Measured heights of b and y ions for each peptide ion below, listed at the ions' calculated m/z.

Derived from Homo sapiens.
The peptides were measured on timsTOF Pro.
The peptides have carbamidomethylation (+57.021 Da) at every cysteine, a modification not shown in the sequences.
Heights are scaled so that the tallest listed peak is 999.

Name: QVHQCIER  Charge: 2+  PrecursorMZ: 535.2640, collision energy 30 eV
365.1932 549 b3
417.2456 999 y3
577.2762 749 y4
705.3348 849 y5
842.3937 599 y6

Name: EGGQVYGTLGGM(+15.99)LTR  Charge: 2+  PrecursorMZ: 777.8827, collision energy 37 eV
276.1666 388 y2
372.1514 323 b4
389.2507 253 y3
471.2198 435 b5
593.3076 629 y5
634.2831 394 b6
650.3290 646 y6
691.3046 535 b7
763.4131 658 y7
792.3522 364 b8
864.4608 999 y8
921.4822 670 y9
962.4578 200 b10
1084.5455 394 y10
1183.6140 400 y11

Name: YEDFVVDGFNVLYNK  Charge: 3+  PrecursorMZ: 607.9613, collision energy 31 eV
318.6894 999 y5 2+
408.1401 586 b3
424.2191 825 y3
537.3031 442 y4
555.2086 282 b4
636.3715 174 y5
654.2770 319 b5
750.4145 543 y6
925.3938 275 b8
1069.5312 514 y9

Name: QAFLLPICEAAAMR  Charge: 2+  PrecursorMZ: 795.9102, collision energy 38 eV
347.1714 793 b3
460.2554 783 b4
519.2708 463 y5
573.3395 814 b5
808.3440 474 y7
921.4281 700 y8
1018.4808 999 y9
1131.5649 700 y10
1244.6489 505 y11

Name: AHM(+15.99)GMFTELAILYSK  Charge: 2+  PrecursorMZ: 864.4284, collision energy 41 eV
356.1387 599 b3
397.2082 999 y3
413.1602 591 b4
510.2922 932 y4
544.2006 866 b5
623.3763 633 y5
694.4134 591 y6
792.3168 558 b7
807.4975 524 y7
921.3593 699 b8
936.5400 782 y8
1037.5878 508 y9
1105.4805 475 b10
1184.6561 508 y10
1218.5646 616 b11
1372.7181 308 y12

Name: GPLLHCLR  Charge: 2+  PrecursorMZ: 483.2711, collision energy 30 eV
448.2337 899 y3
518.3085 642 b5
585.2926 699 y4
698.3766 999 y5
811.4607 621 y6

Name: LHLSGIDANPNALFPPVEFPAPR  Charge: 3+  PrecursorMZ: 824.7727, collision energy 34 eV
364.2343 509 b3
440.2616 385 y4
456.7505 443 y8 2+
505.2769 910 y9 2+
566.7909 451 b11 2+
578.8111 540 y10 2+
587.3300 237 y5
602.3094 661 b12 2+
621.3719 459 b6
658.8515 431 b13 2+
716.3726 295 y6
732.3857 412 b14 2+
736.3988 591 b7
776.4196 346 y14 2+
807.4359 249 b8
815.4410 183 y7
912.4938 291 y8
921.4789 284 b9
1009.5466 999 y9
1011.5258 354 y19 2+
1018.5316 233 b10
1132.5746 218 b11
1156.6150 365 y10
1203.6117 307 b12
1269.6990 319 y11
1316.6957 159 b13
1340.7361 148 y12
1463.7642 210 b14

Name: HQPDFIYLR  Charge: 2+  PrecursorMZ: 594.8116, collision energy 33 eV
266.1248 458 b2
451.2664 776 y3
564.3504 541 y4
711.4188 754 y5
826.4457 357 y6
923.4985 999 y7
1051.5571 452 y8